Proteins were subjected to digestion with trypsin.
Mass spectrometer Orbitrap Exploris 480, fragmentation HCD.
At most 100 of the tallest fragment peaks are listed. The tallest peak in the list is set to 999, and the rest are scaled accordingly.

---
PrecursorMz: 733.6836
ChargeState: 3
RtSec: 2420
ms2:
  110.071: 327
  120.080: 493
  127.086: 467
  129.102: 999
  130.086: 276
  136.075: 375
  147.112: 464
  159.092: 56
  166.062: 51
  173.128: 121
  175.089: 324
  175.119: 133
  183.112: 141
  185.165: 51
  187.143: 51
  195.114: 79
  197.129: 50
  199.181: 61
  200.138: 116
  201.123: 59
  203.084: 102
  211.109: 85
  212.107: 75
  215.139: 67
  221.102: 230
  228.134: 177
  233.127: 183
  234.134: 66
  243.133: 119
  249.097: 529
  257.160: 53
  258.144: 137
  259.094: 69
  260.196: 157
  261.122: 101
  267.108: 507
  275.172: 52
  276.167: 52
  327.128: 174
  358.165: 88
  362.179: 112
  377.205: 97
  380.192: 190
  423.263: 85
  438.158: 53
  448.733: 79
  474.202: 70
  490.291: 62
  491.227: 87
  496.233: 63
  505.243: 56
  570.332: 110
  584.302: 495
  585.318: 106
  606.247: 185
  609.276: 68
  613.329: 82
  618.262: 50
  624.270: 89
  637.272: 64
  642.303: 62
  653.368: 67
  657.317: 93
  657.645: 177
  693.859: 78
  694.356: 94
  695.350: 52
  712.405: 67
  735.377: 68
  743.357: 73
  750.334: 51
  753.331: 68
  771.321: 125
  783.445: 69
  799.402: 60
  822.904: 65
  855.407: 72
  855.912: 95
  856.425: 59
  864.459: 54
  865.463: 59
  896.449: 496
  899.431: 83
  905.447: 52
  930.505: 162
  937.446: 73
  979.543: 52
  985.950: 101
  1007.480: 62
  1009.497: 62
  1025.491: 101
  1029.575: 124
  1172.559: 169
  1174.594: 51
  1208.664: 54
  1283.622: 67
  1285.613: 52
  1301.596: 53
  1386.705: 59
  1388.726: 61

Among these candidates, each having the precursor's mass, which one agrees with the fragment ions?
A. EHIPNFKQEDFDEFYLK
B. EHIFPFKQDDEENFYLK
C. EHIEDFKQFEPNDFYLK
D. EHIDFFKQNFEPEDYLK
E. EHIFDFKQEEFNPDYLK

Selected: C, EHIEDFKQFEPNDFYLK. Matched ions (b and y): 6 for A, 6 for B, 14 for C, 5 for D and 8 for E.

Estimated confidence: 0.99
Fragment assignments:
- 110.071: immonium H
- 120.080: immonium F
- 129.102: y1-H2O+
- 130.086: y1-NH3+
- 136.075: immonium Y
- 147.112: y1+
- 249.097: b2-H2O+
- 260.196: y2+
- 267.108: b2+
- 327.128: internal PND
- 362.179: b3-H2O+
- 380.192: b3+
- 423.263: y3+
- 448.733: y7++
- 491.227: b4-H2O+
- 505.243: b8-H2O++
- 570.332: y4+
- 606.247: b5-H2O+
- 624.270: b5+
- 642.303: y10-NH3++
- 753.331: b6-H2O+
- 771.321: b6+
- 799.402: y6+
- 896.449: y7+
- 899.431: b7+
- 1007.480: y8-H2O+
- 1025.491: y8+
- 1172.559: y9+